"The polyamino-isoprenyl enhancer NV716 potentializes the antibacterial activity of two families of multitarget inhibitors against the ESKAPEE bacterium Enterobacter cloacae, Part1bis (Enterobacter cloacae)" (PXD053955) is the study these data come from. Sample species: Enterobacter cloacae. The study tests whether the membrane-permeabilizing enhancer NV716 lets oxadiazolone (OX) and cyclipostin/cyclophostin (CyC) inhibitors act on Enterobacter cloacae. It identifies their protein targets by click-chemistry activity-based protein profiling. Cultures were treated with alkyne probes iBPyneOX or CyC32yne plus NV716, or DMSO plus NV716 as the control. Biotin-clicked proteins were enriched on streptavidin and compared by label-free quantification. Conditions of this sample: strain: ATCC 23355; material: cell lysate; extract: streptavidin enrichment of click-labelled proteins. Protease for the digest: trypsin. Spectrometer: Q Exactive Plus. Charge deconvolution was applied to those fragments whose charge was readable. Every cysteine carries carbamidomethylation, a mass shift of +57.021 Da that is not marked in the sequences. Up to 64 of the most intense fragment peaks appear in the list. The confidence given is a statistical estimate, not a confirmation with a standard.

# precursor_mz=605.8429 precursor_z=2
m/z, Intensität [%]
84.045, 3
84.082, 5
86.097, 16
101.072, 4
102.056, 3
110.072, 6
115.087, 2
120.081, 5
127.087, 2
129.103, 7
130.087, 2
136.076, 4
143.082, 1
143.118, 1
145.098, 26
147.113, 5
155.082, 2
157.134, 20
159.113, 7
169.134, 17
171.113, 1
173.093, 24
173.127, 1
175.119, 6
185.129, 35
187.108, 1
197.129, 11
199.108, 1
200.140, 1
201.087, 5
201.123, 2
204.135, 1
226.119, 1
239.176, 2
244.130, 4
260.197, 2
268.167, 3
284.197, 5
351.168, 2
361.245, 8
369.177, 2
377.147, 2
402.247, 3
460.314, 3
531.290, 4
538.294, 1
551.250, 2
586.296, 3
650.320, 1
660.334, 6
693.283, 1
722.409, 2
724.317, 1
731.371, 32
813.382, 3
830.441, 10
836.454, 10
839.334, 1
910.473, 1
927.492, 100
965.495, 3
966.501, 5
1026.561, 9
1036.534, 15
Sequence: AIVPVAEEAGVR
Estimated confidence: probable, 85%
Formula: C53H91N15O17; Monoisotopic mass: 1209.6717 Da; Precursor mass error: -0.4 ppm; Bonds covered: 8 of 11
Labelled peaks:
mz,ion
84.045,imm(E-H2O)
86.097,imm(L/I)
102.056,imm(E)
143.118,internal VA-CO
157.134,a2
169.134,internal VP-CO
171.113,internal VA
173.093,internal AE-CO
175.119,y1
185.129,b2
197.129,internal VP
201.087,internal AE
268.167,internal PVA
284.197,b3
402.247,y4
531.290,y5
660.334,y6
731.371,y7
830.441,y8
910.473,y9-NH3
927.492,y9
1026.561,y10